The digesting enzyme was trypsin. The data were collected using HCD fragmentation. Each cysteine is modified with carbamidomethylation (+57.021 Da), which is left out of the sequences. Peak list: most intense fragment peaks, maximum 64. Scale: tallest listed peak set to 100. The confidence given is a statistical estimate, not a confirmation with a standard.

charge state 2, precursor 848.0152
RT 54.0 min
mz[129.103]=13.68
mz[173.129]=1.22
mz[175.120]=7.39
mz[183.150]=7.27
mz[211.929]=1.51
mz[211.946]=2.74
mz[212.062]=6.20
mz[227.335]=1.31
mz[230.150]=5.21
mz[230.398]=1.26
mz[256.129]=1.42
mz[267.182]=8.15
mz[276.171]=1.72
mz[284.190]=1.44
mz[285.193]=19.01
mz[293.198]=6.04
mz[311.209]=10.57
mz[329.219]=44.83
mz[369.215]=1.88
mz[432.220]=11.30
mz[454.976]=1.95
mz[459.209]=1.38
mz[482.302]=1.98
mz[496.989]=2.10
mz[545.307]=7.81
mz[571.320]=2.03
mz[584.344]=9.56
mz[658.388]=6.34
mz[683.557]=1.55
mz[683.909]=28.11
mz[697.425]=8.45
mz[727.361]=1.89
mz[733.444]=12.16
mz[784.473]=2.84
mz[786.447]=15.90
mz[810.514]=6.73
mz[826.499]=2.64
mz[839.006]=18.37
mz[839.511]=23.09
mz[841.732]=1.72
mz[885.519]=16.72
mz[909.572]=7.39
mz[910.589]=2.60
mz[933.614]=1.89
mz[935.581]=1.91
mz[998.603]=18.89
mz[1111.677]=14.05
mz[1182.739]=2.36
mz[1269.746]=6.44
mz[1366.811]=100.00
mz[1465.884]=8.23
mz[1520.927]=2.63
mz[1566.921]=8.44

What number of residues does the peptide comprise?
Peptide length = 15 residues.

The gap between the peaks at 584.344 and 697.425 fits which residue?
Observed 113.081, residue mass 113.084, matched to leucine or isoleucine (L/I).

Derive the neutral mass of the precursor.
1694.016 Da, the result of (m/z minus 1.00728) times 2.

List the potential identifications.
1. KTVPSALLVQLIQER (prob. 99%)

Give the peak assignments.
y1 = 175.120 | b2 = 230.150 | PSA internal = 256.129 | b3-H2O = 311.209 | b3 = 329.219 | PSAL internal = 369.215 | y3 = 432.220 | PSALL internal = 482.302 | y4 = 545.307 | b6 = 584.344 | y5 = 658.388 | y12++ = 683.909 | b7 = 697.425 | y13++ = 733.444 | y6 = 786.447 | b8 = 810.514 | precursor-H2O++ = 839.006 | precursor-NH3++ = 839.511 | y7 = 885.519 | b9 = 909.572 | y8 = 998.603 | y9 = 1111.677 | y10 = 1182.739 | y11 = 1269.746 | y12 = 1366.811 | y13 = 1465.884 | b14 = 1520.927 | y14 = 1566.921

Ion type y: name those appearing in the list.
y1, y3, y4, y5, y6, y7, y8, y9, y10, y11, y12, y13 and y14.

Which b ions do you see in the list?
b2, b3, b6, b7, b8, b9 and b14.